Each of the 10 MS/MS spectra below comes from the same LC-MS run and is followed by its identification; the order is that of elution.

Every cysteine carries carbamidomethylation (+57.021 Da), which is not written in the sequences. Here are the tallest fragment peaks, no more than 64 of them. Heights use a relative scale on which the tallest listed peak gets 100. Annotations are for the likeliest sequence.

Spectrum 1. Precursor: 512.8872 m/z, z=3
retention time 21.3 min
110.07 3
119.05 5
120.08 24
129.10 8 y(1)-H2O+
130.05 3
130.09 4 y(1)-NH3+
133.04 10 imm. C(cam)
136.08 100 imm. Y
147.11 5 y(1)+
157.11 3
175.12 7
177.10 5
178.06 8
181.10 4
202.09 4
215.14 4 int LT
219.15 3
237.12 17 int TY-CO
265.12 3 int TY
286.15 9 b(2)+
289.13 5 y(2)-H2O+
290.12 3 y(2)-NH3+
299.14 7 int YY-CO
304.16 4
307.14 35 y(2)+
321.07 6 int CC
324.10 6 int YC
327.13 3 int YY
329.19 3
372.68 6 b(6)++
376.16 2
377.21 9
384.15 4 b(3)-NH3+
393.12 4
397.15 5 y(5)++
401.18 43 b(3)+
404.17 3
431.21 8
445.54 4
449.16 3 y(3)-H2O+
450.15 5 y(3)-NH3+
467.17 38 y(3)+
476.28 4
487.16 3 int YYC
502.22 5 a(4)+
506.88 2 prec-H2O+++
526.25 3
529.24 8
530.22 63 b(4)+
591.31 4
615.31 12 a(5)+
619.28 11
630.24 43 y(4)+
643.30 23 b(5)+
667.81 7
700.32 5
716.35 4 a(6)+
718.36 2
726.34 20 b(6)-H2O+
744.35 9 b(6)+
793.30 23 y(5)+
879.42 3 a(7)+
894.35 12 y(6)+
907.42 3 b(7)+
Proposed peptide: REN[+0.9840]ELTYYCCK (almost certain)
Elemental formula: C64H97N17O23S2
Calculated mass: 1535.6385 Da
Error: +0.8 ppm
Backbone bonds with an ion: 9 of 10
Protein's organism: Homo sapiens
Precursor neutral mass: 1535.640 Da

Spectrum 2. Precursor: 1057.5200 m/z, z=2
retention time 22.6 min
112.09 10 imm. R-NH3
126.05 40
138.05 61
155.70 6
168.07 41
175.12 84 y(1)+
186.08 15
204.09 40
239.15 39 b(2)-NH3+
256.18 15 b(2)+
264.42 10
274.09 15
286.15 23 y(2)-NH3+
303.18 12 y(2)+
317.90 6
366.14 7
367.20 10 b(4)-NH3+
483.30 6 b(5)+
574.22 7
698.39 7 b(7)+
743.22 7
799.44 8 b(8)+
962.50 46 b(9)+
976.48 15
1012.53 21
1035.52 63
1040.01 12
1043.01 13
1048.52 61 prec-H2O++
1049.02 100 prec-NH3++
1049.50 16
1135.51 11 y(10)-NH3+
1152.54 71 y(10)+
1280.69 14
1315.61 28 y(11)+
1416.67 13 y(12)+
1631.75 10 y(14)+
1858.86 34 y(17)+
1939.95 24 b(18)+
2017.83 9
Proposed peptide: VRGAVSQTYPSGTCAYIQR (highly likely)
Elemental formula: C90H144N28O29S
Calculated mass: 2113.0375 Da
Error: -5.7 ppm
Backbone bonds with an ion: 7 of 18
Protein's organism: Homo sapiens
Precursor neutral mass: 2113.025 Da

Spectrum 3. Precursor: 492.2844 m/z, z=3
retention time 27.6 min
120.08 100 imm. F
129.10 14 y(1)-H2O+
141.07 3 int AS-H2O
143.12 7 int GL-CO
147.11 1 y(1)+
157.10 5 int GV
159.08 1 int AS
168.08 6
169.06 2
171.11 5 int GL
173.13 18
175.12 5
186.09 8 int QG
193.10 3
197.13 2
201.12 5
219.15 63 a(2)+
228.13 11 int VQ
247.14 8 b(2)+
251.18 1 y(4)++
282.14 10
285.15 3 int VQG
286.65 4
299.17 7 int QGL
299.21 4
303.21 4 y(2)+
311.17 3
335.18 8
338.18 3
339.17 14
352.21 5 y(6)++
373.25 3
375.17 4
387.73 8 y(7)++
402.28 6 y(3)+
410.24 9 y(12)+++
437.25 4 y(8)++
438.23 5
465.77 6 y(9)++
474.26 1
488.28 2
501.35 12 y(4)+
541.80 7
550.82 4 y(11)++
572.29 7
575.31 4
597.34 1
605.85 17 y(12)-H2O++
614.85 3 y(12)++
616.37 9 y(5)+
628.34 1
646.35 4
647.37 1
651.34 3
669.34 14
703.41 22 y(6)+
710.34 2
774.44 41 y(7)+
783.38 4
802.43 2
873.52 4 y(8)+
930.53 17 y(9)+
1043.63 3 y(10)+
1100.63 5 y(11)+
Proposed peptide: FVQGLGVASDVVRK (almost certain)
Elemental formula: C66H111N19O19
Calculated mass: 1473.8304 Da
Error: +0.7 ppm
Backbone bonds with an ion: 12 of 13
Protein's organism: Homo sapiens
Precursor neutral mass: 1473.831 Da

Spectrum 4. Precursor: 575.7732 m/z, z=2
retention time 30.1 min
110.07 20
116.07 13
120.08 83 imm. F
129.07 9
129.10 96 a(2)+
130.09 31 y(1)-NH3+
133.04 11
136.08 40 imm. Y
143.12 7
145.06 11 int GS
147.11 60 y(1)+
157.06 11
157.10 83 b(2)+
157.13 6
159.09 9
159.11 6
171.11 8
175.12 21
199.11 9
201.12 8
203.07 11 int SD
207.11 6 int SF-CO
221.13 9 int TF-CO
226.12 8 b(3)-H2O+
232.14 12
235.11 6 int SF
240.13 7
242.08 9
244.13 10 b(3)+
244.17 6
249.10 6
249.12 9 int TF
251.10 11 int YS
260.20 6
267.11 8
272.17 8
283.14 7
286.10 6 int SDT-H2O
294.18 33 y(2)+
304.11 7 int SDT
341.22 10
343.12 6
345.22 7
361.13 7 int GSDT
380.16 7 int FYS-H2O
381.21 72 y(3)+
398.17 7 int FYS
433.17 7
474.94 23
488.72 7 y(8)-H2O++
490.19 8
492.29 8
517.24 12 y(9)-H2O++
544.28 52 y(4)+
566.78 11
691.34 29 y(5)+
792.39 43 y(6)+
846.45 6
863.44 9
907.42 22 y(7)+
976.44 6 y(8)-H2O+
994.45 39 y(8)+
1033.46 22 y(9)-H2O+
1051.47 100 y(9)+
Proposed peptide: VGSDTFYSFK (almost certain)
Elemental formula: C54H75N11O17
Calculated mass: 1149.5342 Da
Error: -2.1 ppm
Backbone bonds with an ion: 9 of 9
Protein's organism: Homo sapiens
Precursor neutral mass: 1149.532 Da

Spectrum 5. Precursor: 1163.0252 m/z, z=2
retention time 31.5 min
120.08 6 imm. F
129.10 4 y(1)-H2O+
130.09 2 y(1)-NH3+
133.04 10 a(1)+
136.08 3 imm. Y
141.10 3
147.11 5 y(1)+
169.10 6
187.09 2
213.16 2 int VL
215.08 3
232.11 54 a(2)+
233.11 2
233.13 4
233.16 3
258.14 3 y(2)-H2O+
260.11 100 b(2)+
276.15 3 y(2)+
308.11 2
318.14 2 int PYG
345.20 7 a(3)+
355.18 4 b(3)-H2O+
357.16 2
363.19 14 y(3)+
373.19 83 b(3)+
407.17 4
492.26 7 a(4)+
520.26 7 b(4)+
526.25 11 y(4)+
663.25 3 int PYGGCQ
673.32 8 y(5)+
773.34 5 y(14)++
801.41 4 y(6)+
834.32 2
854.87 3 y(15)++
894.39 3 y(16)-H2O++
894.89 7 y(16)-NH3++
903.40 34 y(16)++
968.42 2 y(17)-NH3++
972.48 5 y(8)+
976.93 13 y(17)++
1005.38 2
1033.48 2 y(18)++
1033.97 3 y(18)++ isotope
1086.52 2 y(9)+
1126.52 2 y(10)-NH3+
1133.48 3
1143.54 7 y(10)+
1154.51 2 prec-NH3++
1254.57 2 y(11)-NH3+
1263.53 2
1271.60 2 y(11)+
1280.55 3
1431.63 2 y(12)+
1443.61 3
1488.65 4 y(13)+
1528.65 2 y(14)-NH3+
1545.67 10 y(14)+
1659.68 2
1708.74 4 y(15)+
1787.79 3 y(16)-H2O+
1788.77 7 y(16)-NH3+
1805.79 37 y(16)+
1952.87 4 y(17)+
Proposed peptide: CVLFPYGGCQGNGNKFYSEK (almost certain)
Elemental formula: C103H149N27O31S2
Calculated mass: 2324.0354 Da
Error: +0.2 ppm
Backbone bonds with an ion: 17 of 19
Protein's organism: Homo sapiens
Precursor neutral mass: 2324.036 Da

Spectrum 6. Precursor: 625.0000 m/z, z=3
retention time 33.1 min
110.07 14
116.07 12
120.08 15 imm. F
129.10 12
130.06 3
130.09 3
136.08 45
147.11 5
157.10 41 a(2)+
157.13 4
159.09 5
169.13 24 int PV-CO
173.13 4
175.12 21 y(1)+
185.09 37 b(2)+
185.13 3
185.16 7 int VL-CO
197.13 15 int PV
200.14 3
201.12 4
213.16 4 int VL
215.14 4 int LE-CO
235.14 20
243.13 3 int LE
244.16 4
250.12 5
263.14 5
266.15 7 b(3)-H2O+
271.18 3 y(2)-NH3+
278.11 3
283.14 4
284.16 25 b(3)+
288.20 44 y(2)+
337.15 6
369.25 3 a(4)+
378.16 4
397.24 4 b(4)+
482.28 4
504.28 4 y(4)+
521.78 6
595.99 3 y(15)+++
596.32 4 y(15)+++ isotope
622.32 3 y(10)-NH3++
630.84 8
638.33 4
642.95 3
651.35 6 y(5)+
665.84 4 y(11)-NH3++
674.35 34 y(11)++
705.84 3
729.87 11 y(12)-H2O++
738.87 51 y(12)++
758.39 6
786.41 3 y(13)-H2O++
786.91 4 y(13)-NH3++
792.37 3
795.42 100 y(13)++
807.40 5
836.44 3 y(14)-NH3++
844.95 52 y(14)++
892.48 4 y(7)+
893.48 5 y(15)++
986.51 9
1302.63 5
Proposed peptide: SPVLESPRDLQFSEIR (almost certain)
Elemental formula: C82H133N23O27
Calculated mass: 1871.9741 Da
Error: +2.2 ppm
Backbone bonds with an ion: 10 of 15
Precursor neutral mass: 1871.978 Da

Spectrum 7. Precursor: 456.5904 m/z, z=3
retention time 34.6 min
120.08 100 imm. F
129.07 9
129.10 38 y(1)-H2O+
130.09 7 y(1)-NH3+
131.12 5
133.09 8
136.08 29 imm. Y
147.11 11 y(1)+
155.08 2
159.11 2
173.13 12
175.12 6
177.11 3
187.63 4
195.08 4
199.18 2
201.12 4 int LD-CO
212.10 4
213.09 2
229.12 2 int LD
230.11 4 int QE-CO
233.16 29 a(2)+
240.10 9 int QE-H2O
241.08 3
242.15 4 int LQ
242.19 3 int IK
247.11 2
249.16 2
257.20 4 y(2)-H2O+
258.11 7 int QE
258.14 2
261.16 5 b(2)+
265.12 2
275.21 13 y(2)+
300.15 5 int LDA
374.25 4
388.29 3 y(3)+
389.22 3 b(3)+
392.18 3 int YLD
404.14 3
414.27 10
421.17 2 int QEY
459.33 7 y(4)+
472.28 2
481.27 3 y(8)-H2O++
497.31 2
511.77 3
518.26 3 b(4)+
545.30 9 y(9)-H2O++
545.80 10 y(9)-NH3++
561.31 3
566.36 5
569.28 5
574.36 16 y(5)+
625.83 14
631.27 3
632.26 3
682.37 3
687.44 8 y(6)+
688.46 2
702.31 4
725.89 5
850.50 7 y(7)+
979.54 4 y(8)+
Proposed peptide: FLQEYLDAIKK (almost certain)
Elemental formula: C65H102N14O18
Calculated mass: 1366.7497 Da
Error: -0.2 ppm
Backbone bonds with an ion: 9 of 10
Precursor neutral mass: 1366.749 Da

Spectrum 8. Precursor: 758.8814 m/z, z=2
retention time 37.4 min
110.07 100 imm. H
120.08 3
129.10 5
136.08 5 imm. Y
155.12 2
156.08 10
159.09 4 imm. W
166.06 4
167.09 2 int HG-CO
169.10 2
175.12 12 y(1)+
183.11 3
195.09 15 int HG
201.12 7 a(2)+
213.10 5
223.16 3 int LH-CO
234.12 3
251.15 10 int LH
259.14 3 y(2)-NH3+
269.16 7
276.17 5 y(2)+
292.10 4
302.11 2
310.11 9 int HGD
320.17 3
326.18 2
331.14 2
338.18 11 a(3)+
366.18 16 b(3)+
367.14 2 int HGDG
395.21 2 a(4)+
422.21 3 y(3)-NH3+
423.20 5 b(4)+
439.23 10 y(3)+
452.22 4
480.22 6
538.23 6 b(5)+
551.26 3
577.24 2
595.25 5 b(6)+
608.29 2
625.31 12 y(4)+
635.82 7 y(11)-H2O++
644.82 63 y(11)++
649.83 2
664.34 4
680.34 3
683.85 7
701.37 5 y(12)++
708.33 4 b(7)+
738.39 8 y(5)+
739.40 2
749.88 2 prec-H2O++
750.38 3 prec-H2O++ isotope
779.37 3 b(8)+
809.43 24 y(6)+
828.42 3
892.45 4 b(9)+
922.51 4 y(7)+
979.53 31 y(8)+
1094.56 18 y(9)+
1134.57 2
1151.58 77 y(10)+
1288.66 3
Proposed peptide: N[+0.9840]LHGDGIALWYTR (almost certain)
Elemental formula: C69H101N19O20
Calculated mass: 1515.7470 Da
Error: +0.8 ppm
Backbone bonds with an ion: 12 of 12
Protein's organism: Homo sapiens
Precursor neutral mass: 1515.748 Da

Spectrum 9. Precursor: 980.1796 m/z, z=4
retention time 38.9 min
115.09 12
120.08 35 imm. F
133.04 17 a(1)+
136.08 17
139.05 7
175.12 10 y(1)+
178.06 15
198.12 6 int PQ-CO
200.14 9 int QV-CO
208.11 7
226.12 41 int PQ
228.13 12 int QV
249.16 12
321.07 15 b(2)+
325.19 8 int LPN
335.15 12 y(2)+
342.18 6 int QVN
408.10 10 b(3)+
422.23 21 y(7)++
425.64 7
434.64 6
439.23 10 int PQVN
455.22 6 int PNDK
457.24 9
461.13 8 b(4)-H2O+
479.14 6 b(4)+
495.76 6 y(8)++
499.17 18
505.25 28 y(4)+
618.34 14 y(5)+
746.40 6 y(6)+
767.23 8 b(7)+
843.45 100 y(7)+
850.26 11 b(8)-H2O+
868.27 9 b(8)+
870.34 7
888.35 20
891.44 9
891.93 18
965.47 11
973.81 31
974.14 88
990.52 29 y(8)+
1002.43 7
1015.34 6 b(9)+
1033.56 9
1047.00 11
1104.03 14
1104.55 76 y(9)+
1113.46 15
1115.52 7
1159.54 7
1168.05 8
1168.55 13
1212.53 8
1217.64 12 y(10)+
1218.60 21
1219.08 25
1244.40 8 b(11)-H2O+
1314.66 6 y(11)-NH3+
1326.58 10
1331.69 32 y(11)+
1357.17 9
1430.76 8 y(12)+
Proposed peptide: CCSAGCATFCSLPNDKEGSCPQVNINFPQLGLCR (almost certain)
Elemental formula: C160H253N49O54S6
Calculated mass: 3916.6882 Da
Error: +0.3 ppm
Backbone bonds with an ion: 17 of 33
Protein's organism: Homo sapiens
Precursor neutral mass: 3916.689 Da

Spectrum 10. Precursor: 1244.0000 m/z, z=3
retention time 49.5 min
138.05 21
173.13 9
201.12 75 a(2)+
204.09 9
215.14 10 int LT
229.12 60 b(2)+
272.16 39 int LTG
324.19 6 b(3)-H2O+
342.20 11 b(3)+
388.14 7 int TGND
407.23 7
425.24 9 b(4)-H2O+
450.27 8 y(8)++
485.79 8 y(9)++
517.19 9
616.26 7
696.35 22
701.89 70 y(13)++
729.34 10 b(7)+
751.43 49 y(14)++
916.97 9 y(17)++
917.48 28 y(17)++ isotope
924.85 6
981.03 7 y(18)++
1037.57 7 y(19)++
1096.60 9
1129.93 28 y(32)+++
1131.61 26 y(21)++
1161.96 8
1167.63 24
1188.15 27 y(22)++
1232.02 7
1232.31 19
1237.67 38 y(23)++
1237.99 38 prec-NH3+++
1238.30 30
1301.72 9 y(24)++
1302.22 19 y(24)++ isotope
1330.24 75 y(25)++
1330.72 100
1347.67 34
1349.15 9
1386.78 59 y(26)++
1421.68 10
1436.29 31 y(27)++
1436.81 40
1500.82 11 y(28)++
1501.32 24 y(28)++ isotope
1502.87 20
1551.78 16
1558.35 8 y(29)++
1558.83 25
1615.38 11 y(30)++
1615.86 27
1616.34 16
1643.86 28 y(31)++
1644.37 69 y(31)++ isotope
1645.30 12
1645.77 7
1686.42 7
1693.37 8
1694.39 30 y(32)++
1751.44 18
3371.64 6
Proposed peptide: EVLTGNDEVIGQVLSTLKSEDVPYTAALTAVRPSR selected as M+1 (highly likely)
Elemental formula: C162H270N44O56
Calculated mass: 3727.9632 Da
Backbone bonds with an ion: 20 of 34
Protein's organism: Homo sapiens
Precursor neutral mass: 3728.978 Da (M+1 peak)

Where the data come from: Derived from Homo sapiens. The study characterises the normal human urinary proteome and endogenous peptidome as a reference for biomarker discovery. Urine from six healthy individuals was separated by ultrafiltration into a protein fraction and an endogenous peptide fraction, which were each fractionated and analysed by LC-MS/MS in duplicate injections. Fragmentation type: HCD.